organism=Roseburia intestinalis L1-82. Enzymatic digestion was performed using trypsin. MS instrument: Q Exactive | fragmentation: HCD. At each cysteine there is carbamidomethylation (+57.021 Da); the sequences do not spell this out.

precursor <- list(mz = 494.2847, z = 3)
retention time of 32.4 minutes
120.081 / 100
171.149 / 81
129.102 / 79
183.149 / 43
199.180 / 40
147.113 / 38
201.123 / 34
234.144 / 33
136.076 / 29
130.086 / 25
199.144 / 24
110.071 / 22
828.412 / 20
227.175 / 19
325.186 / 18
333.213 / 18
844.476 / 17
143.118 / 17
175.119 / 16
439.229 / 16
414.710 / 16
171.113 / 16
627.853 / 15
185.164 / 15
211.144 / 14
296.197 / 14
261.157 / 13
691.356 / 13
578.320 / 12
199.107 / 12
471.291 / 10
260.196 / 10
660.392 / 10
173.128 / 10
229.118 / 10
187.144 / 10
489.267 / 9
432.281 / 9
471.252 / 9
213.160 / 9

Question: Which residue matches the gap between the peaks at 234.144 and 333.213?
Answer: The gap comes to 99.069. The residue that fits is valine (V), residue mass 99.068.

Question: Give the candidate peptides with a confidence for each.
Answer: VVPINNPSDLVVSK
Match probability: 0.99
Not ruled out: none found

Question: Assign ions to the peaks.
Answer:
171.149	a(2)
129.102	y(1)-H2O
147.113	y(1)
234.144	y(2)
130.086	y(1)-NH3
199.144	b(2)
325.186	int. PIN
333.213	y(3)
844.476	y(8)
439.229	int. PINN
296.197	b(3)
660.392	y(6)
432.281	y(4)
471.252	y(9)-NH3²⁺

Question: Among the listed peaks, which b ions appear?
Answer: b2 and b3.